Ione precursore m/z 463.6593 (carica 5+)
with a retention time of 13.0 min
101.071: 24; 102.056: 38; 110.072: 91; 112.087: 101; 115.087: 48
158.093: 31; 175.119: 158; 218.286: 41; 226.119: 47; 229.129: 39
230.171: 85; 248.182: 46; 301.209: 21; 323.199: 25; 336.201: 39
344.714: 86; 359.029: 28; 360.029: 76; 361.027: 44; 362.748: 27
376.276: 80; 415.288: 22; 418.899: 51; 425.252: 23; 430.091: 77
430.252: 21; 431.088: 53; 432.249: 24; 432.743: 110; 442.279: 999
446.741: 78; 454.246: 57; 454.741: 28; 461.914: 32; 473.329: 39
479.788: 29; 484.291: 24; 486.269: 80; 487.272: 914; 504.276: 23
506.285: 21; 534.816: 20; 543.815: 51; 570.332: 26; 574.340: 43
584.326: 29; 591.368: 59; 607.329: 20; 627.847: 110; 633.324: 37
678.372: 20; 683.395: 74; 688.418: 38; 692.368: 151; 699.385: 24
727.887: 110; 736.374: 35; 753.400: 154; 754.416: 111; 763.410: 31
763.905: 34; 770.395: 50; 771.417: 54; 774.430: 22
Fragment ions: y1 at 376.28 | y3 at 591.37 | y4 at 688.42 | y4(2+) at 344.71 | b2(2+) at 362.75 | b4(2+) at 484.29 | b4(3+) at 323.20 | b5(2+) at 534.82 | b6(2+) at 570.33 | b7(2+) at 627.85 | b7(3+) at 418.90 | b8(2+) at 692.37 | b8(3+) at 461.91 | b9(2+) at 727.89 | b10(2+) at 763.41 | y3-NH3 at 574.34 | y4-NH3(2+) at 336.20 | imm Q at 101.07 | imm E at 102.06 | imm H at 110.07 | intact tag at 230.17 | b10(2+) 13C at 763.91
Likeliest peptide: (tmt)-K(tmt)HNETADEAATPQSK(tmt), probability 99%
PTMs: a TMT 6/10/11-plex tag on the N-terminus, a TMT 6/10/11-plex tag on K1 and a TMT 6/10/11-plex tag on K15
Monoisotopic mass: 2313.2533 Da
Mass error: +2.9 ppm
Intensity explained: 24%
Source protein: Nucleolar and coiled-body phosphoprotein 1 (Nolc1, P41777)
Protein positions: 592-606
Measured neutral mass: 2313.260 Da
Residues whose order the peaks leave open: K1-H2, N3-E4, Q13-S14

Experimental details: Species sampled: Rattus norvegicus. Experimental condition: material: adenohypophysis; multiplexed conditions: negative control and GnRH (gonadorelin) treated. Protease: trypsin. For these measurements the instrument was Q Exactive HF and fragmentation was done by HCD.